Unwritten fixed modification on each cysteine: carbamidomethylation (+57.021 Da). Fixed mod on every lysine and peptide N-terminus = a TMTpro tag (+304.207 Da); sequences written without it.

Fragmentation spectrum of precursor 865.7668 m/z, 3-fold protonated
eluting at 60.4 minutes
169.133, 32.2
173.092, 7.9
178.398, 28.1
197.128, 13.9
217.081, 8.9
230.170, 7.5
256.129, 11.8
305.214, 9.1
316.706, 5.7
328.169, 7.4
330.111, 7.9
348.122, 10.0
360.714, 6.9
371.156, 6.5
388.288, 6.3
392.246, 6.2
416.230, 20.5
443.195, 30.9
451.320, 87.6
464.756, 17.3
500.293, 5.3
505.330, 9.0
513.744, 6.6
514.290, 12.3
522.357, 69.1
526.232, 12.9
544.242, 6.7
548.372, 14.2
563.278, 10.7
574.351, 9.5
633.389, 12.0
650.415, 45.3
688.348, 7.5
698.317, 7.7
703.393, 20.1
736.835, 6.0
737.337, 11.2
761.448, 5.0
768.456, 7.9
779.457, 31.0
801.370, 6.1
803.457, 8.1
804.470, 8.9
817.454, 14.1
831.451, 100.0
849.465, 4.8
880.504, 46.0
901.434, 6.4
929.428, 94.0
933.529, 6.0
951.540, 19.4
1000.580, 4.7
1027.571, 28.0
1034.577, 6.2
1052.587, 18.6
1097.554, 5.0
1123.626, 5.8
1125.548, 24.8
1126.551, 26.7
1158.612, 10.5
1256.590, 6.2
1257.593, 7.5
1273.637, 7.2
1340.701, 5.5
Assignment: SLS[Phospho]EQPVMDTATATEQAK
Match confidence: 0.99
Formula: C94[13C]14H182N23[15N]4O41PS | Calculated mass: 2594.2796 Da | Mass error: -0.4 ppm
Peak assignments:
- y1, 451.320
- y2, 522.357
- y3, 650.415
- y4, 779.457
- y5, 880.504
- y6, 951.540
- y7, 1052.587
- y8, 1123.626
- b1, 392.246
- b2, 505.330
- b4, 801.370
- b5, 929.428
- b7, 1125.548
- b8, 1256.590
- y3-NH3, 633.389
- y4-H2O, 761.448
- y6-H2O, 933.529
- y7-H2O, 1034.577
- b3-H3PO4, 574.351
- b4-H3PO4, 703.393
- b5-H3PO4, 831.451
- b7-H3PO4, 1027.571
- b8-H3PO4, 1158.612
- b9-H3PO4, 1273.637
- a5, 901.434
- a7, 1097.554
- internal PV-CO, 169.133
- internal TA, 173.092
- internal PV, 197.128
- internal DT, 217.081
- internal PVM, 328.169
- internal MDT-H2O, 330.111
- internal MDT, 348.122
- internal PVMD, 443.195
- internal PVMDT, 544.242
- whole tag, 305.214
- b7 isotope, 1126.551
- b8 isotope, 1257.593

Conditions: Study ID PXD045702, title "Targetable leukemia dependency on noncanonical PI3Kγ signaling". Organism: Homo sapiens. The peptides come from proteins digested with trypsin. The instrument in this experiment was Orbitrap Fusion Lumos; ions were fragmented by HCD.